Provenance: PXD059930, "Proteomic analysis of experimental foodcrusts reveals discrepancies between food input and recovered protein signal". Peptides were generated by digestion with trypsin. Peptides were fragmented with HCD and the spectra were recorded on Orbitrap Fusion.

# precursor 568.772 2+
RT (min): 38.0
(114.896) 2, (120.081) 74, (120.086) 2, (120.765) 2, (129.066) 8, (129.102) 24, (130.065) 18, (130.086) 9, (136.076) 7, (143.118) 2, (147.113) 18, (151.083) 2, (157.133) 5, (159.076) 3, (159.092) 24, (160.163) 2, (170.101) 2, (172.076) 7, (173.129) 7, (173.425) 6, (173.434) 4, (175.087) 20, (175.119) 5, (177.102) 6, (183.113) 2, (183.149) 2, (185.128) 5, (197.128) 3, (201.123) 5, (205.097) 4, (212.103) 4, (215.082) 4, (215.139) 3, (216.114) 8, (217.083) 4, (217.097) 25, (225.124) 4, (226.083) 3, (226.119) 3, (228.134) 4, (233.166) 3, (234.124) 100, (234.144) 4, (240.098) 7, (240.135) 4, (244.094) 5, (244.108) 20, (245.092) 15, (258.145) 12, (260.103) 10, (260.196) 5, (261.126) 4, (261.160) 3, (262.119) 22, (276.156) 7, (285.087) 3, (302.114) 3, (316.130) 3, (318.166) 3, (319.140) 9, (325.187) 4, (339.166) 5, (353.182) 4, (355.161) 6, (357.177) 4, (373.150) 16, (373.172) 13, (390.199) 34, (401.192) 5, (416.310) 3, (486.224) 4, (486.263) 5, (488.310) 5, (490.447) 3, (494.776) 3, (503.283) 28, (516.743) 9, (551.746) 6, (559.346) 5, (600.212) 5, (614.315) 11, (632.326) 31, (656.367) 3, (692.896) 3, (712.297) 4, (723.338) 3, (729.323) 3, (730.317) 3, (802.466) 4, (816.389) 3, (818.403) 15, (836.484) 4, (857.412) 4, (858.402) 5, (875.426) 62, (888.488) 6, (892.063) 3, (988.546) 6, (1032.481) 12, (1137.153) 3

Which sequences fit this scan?
* NFGWELNEK - 99%

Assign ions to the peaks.
ion	m/z
F immonium	120.081
y1-H2O	129.102
y1-NH3	130.086
y1	147.113
W immonium	159.092
int FG-CO	177.102
int FG	205.097
int NE-H2O	226.083
int LN	228.134
a2	234.124
int NE	244.094
b2-H2O	244.108
b2-NH3	245.092
y2-H2O	258.145
b2	262.119
y2	276.156
b3-NH3	302.114
int WE	316.130
b3	319.140
int ELN-H2O	339.166
int ELN	357.177
int GWE	373.150
y3-NH3	373.172
y3	390.199
y6-NH3^2	401.192
y4	503.283
y5-H2O	614.315
y5	632.326
b6-NH3	730.317
y6	818.403
y7-H2O	857.412
y7-NH3	858.402
y7	875.426

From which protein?
Glutathione reductase (gr, Q947L4, Beta vulgaris), residues 8 to 16.